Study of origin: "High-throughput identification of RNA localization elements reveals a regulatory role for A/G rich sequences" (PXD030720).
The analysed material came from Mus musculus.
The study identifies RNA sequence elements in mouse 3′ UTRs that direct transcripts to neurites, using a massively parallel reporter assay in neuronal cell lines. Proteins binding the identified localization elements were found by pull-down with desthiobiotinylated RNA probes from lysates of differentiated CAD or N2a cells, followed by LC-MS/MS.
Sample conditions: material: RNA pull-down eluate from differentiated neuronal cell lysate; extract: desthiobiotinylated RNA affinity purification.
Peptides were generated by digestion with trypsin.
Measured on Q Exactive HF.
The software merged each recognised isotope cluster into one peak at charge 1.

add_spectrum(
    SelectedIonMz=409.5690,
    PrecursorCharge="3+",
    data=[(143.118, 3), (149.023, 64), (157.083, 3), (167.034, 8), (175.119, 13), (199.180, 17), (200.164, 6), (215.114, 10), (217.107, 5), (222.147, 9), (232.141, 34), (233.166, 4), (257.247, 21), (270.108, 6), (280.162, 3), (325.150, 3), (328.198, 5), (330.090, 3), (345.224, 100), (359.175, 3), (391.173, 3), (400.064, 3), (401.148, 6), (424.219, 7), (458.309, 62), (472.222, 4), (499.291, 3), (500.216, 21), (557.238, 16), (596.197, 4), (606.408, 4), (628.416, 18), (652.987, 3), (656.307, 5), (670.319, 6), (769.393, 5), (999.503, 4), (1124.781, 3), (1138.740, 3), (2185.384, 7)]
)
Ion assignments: y3 = 345.22 | y4 = 458.31 | y2 = 232.14 | b5 = 500.22 | y6 = 628.42 | int(PDGMVG) = 557.24 | y1 = 175.12 | y2-NH3 = 215.11 | int(PDG) = 270.11 | int(PDGM) = 401.15 | y3-NH3 = 328.20 | b8 = 769.39 | b7 = 656.31 | a5 = 472.22
Interpretation: VPDGMVGLIIGR (99%)
Formula: C54H95N15O15S
Monoisotopic mass: 1225.6853 Da
Mass error: -0.1 ppm
Bonds covered: 7 of 11
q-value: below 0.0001
Observed mass: 1225.685 Da
Residues whose order the peaks leave open: V1-M5